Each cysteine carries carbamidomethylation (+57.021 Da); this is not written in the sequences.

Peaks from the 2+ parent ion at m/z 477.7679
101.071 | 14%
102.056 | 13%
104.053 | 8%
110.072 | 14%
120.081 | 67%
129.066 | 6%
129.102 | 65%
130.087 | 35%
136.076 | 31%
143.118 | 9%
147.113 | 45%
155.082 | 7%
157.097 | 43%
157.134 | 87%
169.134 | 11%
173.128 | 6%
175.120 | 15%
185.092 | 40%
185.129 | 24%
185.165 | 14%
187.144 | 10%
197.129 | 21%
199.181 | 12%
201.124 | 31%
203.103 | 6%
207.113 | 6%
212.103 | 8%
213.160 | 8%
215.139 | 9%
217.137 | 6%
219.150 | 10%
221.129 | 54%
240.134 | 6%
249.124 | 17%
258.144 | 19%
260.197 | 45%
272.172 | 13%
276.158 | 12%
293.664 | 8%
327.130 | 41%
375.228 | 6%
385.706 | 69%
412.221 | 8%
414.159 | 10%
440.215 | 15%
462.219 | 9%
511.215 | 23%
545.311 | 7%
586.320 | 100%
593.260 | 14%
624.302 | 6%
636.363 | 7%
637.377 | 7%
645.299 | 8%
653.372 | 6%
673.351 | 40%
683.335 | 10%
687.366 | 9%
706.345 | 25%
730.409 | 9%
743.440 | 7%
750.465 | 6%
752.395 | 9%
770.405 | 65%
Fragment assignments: y1 = 147.113 | y2 = 260.197 | y3 = 375.228 | y5 = 586.320 | y5^2 = 293.664 | y6 = 673.351 | y7 = 770.405 | y7^2 = 385.706 | b2 = 185.129 | y1-18 = 129.102 | y1-17 = 130.087 | y7-18 = 752.395 | a2 = 157.134 | int. PND = 327.130 | int. SPND = 414.159 | int. PNDL = 440.215 | int. PSPND = 511.215 | int. PSPNDL = 624.302
Putative peptide: ALPSPNDLK, probability 99%
Modifications: none; Chemical formula: C42H71N11O14; Monoisotopic mass: 953.5182 Da; Bond coverage: 6 of 8; Species: Homo sapiens; Order not shown by the fragments: A1-L2, P5-N6

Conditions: Organism of origin: Homo sapiens. The proteins were cleaved with trypsin. Fragmented using HCD.